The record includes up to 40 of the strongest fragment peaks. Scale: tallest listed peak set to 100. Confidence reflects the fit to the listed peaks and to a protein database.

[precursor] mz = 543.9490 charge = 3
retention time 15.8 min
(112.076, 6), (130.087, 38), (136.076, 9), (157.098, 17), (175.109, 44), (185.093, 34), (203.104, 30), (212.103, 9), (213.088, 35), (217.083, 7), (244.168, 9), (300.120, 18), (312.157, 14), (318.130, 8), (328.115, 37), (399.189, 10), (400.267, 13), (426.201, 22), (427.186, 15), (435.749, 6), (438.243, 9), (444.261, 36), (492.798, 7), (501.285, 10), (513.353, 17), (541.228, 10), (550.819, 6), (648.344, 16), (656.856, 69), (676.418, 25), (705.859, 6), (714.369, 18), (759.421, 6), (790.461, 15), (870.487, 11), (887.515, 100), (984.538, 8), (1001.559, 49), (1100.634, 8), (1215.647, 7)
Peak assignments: 244.168 [y2], 400.267 [y3], 513.353 [y4], 676.418 [y5], 790.461 [y6], 887.515 [y7], 444.261 [y7++], 1001.559 [y8], 501.285 [y8++], 1100.634 [y9], 550.819 [y9++], 1215.647 [y10], 656.856 [y11++], 438.243 [y11+++], 714.369 [y12++], 203.104 [b2], 318.130 [b3], 130.087 [y1-NH3], 870.487 [y7-NH3], 435.749 [y7-NH3++], 984.538 [y8-NH3], 648.344 [y11-NH3++], 705.859 [y12-NH3++], 185.093 [b2-H2O], 300.120 [b3-H2O], 175.109 [a2], 212.103 [internal NP], 213.088 [internal DP], 217.083 [internal TD], 312.157 [internal PDV], 328.115 [internal DPD], 426.201 [internal PDVN], 427.186 [internal DPDV], 136.076 [Imm-Y]
Best match: TTDPDVNPNYIRPK (confidence 99%)
Modifications: none; Molecular formula: C71H112N20O24; Bonds covered: 11 of 13; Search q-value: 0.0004; Cleavage: one end was not made by the enzyme; Order not fixed by the main ion series: P13-K14

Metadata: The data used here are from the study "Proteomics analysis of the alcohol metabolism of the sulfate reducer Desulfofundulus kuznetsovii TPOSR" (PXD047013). Biological source: Desulfofundulus sp. TPOSR. Sample details: strain: TPOSR (DSM 110707); genome: GCF_011393055.1; material: cells; time: mid-exponential phase. The protein sample was treated with trypsin for digestion. Instrument: Orbitrap Exploris 480, HCD.